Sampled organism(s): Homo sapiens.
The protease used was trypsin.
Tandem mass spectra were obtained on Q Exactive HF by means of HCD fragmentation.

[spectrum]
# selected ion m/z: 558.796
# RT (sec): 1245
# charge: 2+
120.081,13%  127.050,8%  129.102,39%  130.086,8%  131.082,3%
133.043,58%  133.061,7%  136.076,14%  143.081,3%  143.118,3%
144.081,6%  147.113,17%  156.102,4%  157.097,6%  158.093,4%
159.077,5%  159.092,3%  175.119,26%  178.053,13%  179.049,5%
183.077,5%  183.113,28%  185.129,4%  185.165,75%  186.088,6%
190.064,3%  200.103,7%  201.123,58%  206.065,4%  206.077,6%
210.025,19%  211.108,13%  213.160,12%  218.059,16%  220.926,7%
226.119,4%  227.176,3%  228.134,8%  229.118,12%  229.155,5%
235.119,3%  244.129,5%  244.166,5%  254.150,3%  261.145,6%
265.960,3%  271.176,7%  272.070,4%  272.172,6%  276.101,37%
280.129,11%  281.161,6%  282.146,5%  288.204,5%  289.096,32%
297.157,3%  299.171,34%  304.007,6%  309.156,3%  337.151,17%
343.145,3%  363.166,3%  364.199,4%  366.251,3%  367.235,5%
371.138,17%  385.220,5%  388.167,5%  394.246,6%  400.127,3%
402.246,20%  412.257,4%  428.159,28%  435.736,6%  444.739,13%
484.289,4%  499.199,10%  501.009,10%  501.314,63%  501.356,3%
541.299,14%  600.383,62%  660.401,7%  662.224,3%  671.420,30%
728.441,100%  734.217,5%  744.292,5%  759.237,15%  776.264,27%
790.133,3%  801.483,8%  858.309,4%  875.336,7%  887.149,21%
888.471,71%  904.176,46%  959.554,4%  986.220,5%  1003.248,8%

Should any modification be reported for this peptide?
Yes, specifically carbamidomethylation on C3.

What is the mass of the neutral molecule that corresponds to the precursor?
(m/z − 1.00728) × 2 = 1115.577 Da.

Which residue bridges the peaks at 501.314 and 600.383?
Gap 99.069: valine (V), residue mass 99.068.

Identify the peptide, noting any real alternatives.
EVC(cam)GAVVNIR, probability 99%

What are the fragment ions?
Imm-C(cam) at 133.043, y1-NH3 at 158.093, y1 at 175.119, a2 at 201.123, b2-H2O at 211.108, internal-GAV at 228.134, b2 at 229.118, y2-NH3 at 271.176, y2 at 288.204, internal-C(cam)GA at 289.096, b3-H2O at 371.138, y3-NH3 at 385.220, internal-VC(cam)GA at 388.167, y3 at 402.246, b4-H2O at 428.159, y8++ at 444.739, y4-NH3 at 484.289, b5-H2O at 499.199, y4 at 501.314, y5 at 600.383, y6 at 671.420, y7 at 728.441, y8 at 888.471